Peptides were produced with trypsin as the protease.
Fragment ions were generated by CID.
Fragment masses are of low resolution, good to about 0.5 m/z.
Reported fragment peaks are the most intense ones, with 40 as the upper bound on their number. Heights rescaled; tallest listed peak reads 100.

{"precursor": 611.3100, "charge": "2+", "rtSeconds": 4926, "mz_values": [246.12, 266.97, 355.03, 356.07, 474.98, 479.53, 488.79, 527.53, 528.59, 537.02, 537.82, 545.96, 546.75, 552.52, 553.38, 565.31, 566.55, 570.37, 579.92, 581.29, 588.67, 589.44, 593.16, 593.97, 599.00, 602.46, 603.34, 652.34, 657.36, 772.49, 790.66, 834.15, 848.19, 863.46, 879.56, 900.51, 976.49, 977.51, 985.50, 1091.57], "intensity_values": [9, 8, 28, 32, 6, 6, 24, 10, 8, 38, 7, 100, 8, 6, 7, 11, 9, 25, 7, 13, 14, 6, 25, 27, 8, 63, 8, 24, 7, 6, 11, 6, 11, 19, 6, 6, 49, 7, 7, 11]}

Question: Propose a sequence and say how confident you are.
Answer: {"TGYKDSPNLNL": 0.99}

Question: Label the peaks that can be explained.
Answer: 246.12 -> y2; 488.79 -> b9^2; 537.02 -> b10-H2O^2; 545.96 -> b10^2; 553.38 -> y5-NH3; 565.31 -> b5; 570.37 -> y5; 602.46 -> precursor-H2O^2; 652.34 -> b6; 657.36 -> y6; 772.49 -> y7; 863.46 -> b8; 900.51 -> y8; 976.49 -> b9; 977.51 -> b9+i

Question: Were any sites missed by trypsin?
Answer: 1 skipped, after K4.